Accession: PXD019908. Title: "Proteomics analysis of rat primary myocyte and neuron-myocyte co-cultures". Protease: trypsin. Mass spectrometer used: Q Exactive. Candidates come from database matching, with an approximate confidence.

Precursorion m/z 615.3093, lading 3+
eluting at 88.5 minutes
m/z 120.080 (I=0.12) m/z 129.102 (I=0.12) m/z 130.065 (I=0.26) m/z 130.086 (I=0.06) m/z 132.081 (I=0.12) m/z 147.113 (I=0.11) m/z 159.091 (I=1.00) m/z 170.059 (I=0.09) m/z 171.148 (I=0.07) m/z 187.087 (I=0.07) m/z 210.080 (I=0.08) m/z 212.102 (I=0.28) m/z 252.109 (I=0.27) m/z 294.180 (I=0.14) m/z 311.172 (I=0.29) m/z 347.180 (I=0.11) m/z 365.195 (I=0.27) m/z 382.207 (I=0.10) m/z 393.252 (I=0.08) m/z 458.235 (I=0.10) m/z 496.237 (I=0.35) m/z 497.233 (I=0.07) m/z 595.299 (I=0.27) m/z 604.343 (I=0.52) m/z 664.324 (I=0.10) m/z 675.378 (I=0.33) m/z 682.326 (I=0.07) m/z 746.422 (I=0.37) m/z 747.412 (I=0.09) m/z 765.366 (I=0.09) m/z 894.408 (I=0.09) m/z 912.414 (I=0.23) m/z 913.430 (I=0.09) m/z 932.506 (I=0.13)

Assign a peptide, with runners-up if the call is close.
HNIMVSTEWAAPNVFK [99%]

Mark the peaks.
120.080 is F immonium, 129.102 is y1-H2O, 130.086 is y1-NH3, 147.113 is y1, 159.091 is W immonium, 212.102 is int. PN, 252.109 is b2, 294.180 is y2, 311.172 is int. PNV, 347.180 is b3-H2O, 365.195 is b3, 382.207 is int. APNV, 393.252 is y3, 458.235 is y8-NH3++, 496.237 is b4, 595.299 is b5, 604.343 is y5, 664.324 is b6-H2O, 675.378 is y6, 682.326 is b6, 746.422 is y7, 765.366 is b7-H2O, 894.408 is b8-H2O, 912.414 is b8, 932.506 is y8

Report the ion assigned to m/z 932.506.
m/z 932.506 is identified as y8, representing the last 8 residues (WAAPNVFK), charge 1+.

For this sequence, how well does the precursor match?
Calculated m/z 615.3102 implies an error of -1.4 ppm.

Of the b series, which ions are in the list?
b2, b3, b4, b5, b6 and b8.